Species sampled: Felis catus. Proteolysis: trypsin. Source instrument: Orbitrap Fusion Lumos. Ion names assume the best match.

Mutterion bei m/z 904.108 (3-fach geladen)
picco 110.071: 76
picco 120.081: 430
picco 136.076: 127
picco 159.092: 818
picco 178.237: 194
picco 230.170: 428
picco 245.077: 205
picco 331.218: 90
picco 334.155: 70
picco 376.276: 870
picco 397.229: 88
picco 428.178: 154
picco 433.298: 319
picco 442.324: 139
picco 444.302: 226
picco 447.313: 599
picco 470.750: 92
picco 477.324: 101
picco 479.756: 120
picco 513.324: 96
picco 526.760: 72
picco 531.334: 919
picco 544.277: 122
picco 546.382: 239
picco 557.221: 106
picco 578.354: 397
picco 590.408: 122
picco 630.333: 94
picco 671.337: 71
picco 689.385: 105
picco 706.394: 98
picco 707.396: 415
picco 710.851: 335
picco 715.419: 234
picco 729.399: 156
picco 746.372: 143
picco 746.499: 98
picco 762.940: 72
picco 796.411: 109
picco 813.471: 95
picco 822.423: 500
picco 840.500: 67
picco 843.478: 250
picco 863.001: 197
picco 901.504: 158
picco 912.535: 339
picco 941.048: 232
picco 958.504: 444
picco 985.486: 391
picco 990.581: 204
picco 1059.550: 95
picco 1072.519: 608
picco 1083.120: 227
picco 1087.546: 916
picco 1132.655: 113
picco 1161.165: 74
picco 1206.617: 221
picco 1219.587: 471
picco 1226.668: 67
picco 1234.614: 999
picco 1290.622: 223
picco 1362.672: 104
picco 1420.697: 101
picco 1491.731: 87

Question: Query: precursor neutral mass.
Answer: From (m/z − 1.00728) × 3 we get 2709.302 Da.

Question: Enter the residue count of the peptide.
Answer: Its length is 19 residues.

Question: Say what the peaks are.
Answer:
ion	m/z
y1 +K[+229.1629]	376.276
y2 +A	447.313
y3 +M	578.354
y4 +E	707.396
y5 +D	822.423
y6 +Y	985.486
y7 +S	1072.519
y8 +F	1219.587
y9 +A	1290.622
b1 +[+229.1629]-T	331.218
b2 +L	444.302
b3 +S	531.334
b5 +PS	715.419
b6 +Q	843.478
b7 +D	958.504
b8 +E	1087.546
b9 +F	1234.614
b10 +W	1420.697
b11 +A	1491.731
y4-H2O	689.385
b3-H2O	513.324
a8	1059.550
a9	1206.617
int(DE)	245.077
int(FW)	334.155
int(PSQD)	428.178
int(PSQDE)	557.221
Imm-F	120.081
Imm-Y	136.076
Imm-W	159.092
whole tag	230.170

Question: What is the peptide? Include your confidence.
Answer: [+229.1629]-TLSPSQDEFWAFSYDEMAK[+229.1629] (prob. 99%)
Probable second peptide in the scan: [+229.1629]-LVPNM[+15.9949]TPEVVSEQVTSYLTK[+229.1629] (3+, m/z 903.83): b2 442.324, y2 477.324, y3 590.408, y5 840.500, b6 901.504, b9 1226.668